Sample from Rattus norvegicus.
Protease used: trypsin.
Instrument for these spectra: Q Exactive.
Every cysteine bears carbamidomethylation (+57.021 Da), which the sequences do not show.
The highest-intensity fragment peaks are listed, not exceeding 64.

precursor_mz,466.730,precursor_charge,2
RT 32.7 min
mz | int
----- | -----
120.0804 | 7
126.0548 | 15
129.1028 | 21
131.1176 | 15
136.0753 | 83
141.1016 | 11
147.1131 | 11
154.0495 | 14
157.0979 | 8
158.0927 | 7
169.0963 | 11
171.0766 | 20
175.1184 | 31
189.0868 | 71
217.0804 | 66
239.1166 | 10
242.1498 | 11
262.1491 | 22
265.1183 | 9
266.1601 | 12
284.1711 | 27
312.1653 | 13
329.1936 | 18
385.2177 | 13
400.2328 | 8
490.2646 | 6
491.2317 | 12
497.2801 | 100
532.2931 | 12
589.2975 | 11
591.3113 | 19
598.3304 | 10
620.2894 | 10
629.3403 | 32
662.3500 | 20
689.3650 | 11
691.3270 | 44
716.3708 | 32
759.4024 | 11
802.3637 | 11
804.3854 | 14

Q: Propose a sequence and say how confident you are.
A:
1. SESPFTHK (90%)

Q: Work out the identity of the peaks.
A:
| m/z | ion |
|---|---|
| 147.1131 | y1 |
| 284.1711 | y2 |
| 385.2177 | y3 |
| 532.2931 | y4 |
| 629.3403 | y5 |
| 716.3708 | y6 |
| 217.0804 | b2 |
| 129.1028 | y1-H2O |
| 266.1601 | y2-H2O |
| 189.0868 | a2 |
| 120.0804 | Imm-F |

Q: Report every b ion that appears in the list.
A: b2.

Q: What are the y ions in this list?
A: y1, y2, y3, y4, y5 and y6.

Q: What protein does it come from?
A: Nexilin (Nexn, Q9Z2J4), residues 483 to 490; number of other genes with the same peptide: 1.

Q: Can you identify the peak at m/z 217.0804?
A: m/z 217.0804: b2, the first 2 residues (SE), charge 1+.